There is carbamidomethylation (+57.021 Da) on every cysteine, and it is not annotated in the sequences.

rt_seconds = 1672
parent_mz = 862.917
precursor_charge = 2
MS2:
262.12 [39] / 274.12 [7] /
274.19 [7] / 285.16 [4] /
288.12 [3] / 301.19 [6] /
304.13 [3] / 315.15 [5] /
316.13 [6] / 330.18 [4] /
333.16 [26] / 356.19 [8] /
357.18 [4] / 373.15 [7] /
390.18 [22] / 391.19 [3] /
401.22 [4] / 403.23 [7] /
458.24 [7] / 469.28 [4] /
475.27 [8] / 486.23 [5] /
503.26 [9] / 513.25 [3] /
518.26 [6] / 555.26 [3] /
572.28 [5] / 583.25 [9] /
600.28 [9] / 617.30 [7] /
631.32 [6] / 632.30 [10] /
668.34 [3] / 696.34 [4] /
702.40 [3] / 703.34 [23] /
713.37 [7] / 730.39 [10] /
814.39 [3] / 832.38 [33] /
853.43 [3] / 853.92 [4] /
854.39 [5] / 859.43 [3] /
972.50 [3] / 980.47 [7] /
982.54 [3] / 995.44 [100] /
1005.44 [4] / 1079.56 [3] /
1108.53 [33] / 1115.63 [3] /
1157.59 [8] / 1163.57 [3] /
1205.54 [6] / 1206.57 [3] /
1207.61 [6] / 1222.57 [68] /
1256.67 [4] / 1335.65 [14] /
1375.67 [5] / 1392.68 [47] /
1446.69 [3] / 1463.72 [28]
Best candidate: NFAGLNIYEANDEVR (99%)
Molecular formula: C75H113N21O26
Monoisotopic mass: 1723.8166 Da
Intensity explained: 79%
Cleavages seen: 12 of 14
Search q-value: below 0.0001
Organism: Myxococcus xanthus
Order not shown by the fragments: N1-F2, V14-R15
Peak identities:
262.12	b2
274.19	y2
285.16	int(GLN)
315.15	b3-H2O
316.13	b3-NH3
333.16	b3
356.19	int(AGLN)
373.15	b4-NH3
390.18	b4
403.23	y3
475.27	a5
486.23	b5-NH3
503.26	b5
518.26	y4
600.28	b6-NH3
617.30	b6
632.30	y5
703.34	y6
713.37	b7-NH3
730.39	b7
832.38	y7
995.44	y8
1108.53	y9
1205.54	y10-NH3
1222.57	y10
1335.65	y11
1392.68	y12
1446.69	y13-NH3
1463.72	y13

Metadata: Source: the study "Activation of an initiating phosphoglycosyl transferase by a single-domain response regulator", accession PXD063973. Sample: Myxococcus xanthus DK 1622. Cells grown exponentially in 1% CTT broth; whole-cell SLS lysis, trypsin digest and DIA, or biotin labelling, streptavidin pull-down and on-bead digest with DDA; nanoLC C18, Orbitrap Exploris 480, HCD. Sample conditions: strain: DK1622 background; material: cells. Proteolytic enzyme: trypsin. Which instrument and fragmentation? Orbitrap Exploris 480 and HCD.